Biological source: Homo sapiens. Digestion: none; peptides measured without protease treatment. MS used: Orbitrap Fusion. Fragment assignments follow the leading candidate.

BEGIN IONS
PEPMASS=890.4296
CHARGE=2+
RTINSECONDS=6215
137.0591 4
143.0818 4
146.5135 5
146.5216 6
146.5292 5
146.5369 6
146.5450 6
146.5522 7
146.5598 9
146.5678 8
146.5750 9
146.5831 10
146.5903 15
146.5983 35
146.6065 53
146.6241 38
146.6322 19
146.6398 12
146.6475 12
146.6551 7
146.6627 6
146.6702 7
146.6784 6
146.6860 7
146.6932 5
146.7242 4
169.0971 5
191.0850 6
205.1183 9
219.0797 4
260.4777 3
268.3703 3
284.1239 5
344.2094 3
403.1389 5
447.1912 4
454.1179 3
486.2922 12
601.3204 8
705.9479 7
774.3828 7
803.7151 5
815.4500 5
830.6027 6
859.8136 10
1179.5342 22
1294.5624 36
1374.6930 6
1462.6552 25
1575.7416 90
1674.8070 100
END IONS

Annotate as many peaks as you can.
  205.1183 y2 +VS
  486.2922 y5 +PAI
  601.3204 y6 +D
  815.4500 y8 +TL
  219.0797 b2 +SM
  447.1912 b4 +LD
  1179.5342 b10
  1294.5624 b11 +D
  1462.6552 b13 +PA
  1575.7416 b14 +I
  1674.8070 b15 +V
  191.0850 a2
  169.0971 internal PA
  284.1239 internal DPA

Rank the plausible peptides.
SMLDFENQTLDPAIVS
Certainty: confident, 99%

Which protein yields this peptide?
Caprin-1 (CAPRIN1, Q14444), residues 376 to 391.

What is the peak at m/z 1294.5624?
At m/z 1294.5624 the ion is b11, which denotes the first 11 residues (SMLDFENQTLD), charge 1+.